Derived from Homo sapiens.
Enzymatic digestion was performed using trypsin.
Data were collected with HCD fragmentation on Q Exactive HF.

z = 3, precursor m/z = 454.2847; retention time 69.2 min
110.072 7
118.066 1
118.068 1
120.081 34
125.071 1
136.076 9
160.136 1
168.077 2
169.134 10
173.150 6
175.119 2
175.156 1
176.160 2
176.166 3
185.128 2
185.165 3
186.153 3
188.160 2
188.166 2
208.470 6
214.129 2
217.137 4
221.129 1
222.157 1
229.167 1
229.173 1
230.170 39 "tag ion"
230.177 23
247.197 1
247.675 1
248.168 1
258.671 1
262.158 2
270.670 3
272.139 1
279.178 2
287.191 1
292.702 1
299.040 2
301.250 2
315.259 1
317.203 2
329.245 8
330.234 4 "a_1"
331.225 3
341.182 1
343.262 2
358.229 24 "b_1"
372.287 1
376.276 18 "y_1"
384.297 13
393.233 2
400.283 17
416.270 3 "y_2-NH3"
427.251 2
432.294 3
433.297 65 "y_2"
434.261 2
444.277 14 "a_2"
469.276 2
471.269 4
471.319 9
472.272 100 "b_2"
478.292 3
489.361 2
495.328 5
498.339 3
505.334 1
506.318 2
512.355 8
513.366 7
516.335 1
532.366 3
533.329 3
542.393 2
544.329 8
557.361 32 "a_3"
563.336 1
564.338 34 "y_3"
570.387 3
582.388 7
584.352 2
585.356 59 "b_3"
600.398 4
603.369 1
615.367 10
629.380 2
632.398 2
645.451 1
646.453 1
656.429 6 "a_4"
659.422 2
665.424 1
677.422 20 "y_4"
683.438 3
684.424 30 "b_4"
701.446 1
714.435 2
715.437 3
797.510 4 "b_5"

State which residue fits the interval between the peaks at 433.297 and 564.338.
It works out to 131.041, which fits methionine (M) (residue mass 131.040).

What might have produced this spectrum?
{"(tmt)-QNLVIMGK(tmt)": "99%"}

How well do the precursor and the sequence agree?
Calculation gives m/z 454.2844, hence an error of +0.6 ppm.